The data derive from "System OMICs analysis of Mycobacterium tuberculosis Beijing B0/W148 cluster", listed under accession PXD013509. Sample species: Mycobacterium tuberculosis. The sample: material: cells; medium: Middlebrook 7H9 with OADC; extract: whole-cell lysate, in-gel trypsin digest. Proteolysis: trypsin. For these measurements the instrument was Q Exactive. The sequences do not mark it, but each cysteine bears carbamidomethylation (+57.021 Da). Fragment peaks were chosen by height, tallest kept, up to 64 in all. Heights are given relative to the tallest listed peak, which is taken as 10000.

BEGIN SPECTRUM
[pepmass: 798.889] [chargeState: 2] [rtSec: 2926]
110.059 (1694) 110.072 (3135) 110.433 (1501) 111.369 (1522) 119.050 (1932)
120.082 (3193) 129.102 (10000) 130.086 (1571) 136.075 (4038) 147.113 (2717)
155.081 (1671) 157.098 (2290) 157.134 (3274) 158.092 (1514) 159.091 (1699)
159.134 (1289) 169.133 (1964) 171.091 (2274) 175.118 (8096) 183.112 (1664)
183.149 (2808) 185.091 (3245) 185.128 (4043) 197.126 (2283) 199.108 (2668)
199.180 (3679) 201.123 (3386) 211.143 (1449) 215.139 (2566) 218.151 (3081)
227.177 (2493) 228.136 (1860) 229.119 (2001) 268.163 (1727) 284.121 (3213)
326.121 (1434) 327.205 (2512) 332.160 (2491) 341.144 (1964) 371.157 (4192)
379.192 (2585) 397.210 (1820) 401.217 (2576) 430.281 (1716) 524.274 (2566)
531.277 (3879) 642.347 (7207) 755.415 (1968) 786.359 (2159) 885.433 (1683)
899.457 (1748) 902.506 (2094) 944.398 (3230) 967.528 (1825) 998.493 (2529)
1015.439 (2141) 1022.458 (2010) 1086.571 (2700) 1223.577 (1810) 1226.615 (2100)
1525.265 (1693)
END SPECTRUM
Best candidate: SPADVELVHEVMDR
ID confidence: 0.90
Also possible: none
Elemental formula: C67H109N19O24S
Share of listed intensity explained: 22%
Backbone bonds with an ion: 6 of 13
Protein's organism: Mycobacterium tuberculosis
Observed mass: 1595.763 Da
Order taken from the database: S1-P2, A3-D4, V5-E6, H9-D13
Peak assignments:
Imm-H 110.072
a2 157.098
y1-NH3 158.092
y1 175.118
b2 185.091
a3 228.136
int(PAD) 284.121
b4 371.157
y6 786.359
y7 885.433
y8 998.493
y10 1226.615